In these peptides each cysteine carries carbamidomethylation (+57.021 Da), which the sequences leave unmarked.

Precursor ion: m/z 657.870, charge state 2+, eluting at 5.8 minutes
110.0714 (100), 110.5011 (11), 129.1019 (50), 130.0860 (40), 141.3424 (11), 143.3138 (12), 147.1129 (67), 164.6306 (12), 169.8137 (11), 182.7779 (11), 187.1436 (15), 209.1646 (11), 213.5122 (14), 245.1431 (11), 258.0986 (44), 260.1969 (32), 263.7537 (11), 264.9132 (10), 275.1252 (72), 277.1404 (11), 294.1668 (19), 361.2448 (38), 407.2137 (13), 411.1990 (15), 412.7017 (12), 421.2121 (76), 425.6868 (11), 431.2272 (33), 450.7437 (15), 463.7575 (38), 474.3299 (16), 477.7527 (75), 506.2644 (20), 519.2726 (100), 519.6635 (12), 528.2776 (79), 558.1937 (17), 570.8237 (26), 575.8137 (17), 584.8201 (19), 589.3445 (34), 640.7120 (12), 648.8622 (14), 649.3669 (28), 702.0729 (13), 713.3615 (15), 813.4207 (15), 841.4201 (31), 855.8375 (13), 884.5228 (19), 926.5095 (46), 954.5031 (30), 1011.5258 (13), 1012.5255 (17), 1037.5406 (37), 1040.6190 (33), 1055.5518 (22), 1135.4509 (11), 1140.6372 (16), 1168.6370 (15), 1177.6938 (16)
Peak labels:
* 147.1129 = y1 +K
* 260.1969 = y2 +L
* 361.2448 = y3 +T
* 474.3299 = y4 +I
* 884.5228 = y8
* 1040.6190 = y9 +R
* 589.3445 = y10²⁺ +H
* 275.1252 = b2 +HH
* 431.2272 = b3 +R
* 528.2776 = b4 +P
* 713.3615 = b6 +GQ
* 841.4201 = b7 +Q
* 421.2121 = b7²⁺
* 954.5031 = b8 +I
* 477.7527 = b8²⁺
* 1055.5518 = b9 +T
* 1168.6370 = b10 +L
* 584.8201 = b10²⁺
* 129.1019 = y1-H2O
* 130.0860 = y1-NH3
* 412.7017 = b7-NH3²⁺
* 1037.5406 = b9-H2O
* 519.2726 = b9-H2O²⁺
* 575.8137 = b10-H2O²⁺
* 813.4207 = a7
* 926.5095 = a8
* 1140.6372 = a10
* 648.8622 = prec-H2O²⁺
* 649.3669 = prec-NH3²⁺
* 294.1668 = HR internal
* 411.1990 = PGQQ internal
* 110.0714 = Imm-H
Ranked matches: {"HHRPGQQITLK": "very high"}
Molecular formula: C57H95N21O15
Intensity explained: 73%
Taxon: Bos taurus
Stretches of unproven order: G5-Q6

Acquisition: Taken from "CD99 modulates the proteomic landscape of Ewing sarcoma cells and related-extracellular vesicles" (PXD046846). In terms of species, the sample is from Homo sapiens. Conditions of this sample: strain: TC-71; material: extracellular vesicles from cell culture medium; health: Ewing sarcoma; medium: IMDM with 10% vesicle-depleted fetal bovine serum; time: 24 h conditioning; extract: RIPA lysate, tryptic digest. The protease here was trypsin. What were the spectra measured on? Q Exactive.